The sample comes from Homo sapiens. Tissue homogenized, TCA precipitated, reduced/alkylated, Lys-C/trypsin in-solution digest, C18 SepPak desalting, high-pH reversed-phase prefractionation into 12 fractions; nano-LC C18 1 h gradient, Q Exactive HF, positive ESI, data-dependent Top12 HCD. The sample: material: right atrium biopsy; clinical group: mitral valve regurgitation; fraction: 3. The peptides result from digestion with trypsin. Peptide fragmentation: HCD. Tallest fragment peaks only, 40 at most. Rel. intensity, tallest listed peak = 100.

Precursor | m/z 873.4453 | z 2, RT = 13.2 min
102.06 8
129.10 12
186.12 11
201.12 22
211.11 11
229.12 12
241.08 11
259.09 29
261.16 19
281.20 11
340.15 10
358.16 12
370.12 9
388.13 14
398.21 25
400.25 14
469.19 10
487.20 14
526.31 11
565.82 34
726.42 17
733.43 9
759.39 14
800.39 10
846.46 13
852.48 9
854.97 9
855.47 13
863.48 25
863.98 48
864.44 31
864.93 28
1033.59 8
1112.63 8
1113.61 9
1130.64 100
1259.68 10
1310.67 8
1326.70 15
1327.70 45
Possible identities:
#1 EVEEEPGIHSLKHNK | near certain, 99%
Modified residues: none | Molecular formula: C75H120N22O26 | Error: +0.9 ppm | Cleavages seen: 11 of 14 | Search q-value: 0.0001 | Protein's organism: Homo sapiens | Measured neutral mass: 1744.876 Da
Annotation: 102.06 [a1], 129.10 [y1-H2O], 201.12 [a2], 211.11 [b2-H2O], 229.12 [b2], 241.08 [internal EE-H2O], 259.09 [internal EE], 261.16 [y2], 340.15 [b3-H2O], 358.16 [b3], 370.12 [internal EEE-H2O], 388.13 [internal EEE], 398.21 [y3], 469.19 [b4-H2O], 487.20 [b4], 526.31 [y4], 565.82 [y10^2], 726.42 [y6], 759.39 [y13^2], 800.39 [b14^2], 846.46 [y7-NH3], 863.48 [y7], 864.44 [precursor-H2O^2], 864.93 [precursor-NH3^2], 1033.59 [y9], 1112.63 [y10-H2O], 1113.61 [y10-NH3], 1130.64 [y10], 1259.68 [y11]